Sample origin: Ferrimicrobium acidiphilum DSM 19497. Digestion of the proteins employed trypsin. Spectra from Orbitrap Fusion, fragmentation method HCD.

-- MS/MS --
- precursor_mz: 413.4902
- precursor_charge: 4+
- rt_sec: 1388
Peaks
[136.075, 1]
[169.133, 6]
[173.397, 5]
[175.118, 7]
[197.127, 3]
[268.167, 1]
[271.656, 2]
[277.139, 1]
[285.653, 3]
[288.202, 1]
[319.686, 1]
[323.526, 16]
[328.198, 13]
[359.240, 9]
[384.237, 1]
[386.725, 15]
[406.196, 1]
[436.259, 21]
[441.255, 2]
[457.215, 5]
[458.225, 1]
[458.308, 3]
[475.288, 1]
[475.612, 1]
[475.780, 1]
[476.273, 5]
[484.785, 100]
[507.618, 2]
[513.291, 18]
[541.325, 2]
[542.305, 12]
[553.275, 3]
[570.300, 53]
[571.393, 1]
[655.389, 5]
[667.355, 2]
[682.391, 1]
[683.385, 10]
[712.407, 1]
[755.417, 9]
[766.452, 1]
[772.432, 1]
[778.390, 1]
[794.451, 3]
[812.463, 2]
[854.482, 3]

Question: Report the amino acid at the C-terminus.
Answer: R, that is, arginine.

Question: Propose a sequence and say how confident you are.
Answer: LNRGEIPVALRQER - almost certain

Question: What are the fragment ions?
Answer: 484.785 -> y_8++; 570.300 -> b_5+; 436.259 -> y_7++; 513.291 -> y_13+++; 323.526 -> y_8+++; 386.725 -> y_6++; 542.305 -> a_5+; 683.385 -> b_6+; 755.417 -> y_6-NH3+; 175.118 -> y_1+; 169.133 -> int PV-CO; 655.389 -> a_6+; 476.273 -> y_8-NH3++; 457.215 -> int NRGE; 285.653 -> b_5++; 854.482 -> y_7-NH3+; 553.275 -> b_5-NH3+; 197.127 -> int PV; 541.325 -> y_9++; 441.255 -> b_4+; 475.780 -> b_9++; 384.237 -> b_3+; 712.407 -> y_12++; 277.139 -> b_5-NH3++; 268.167 -> int PVA; 772.432 -> y_6+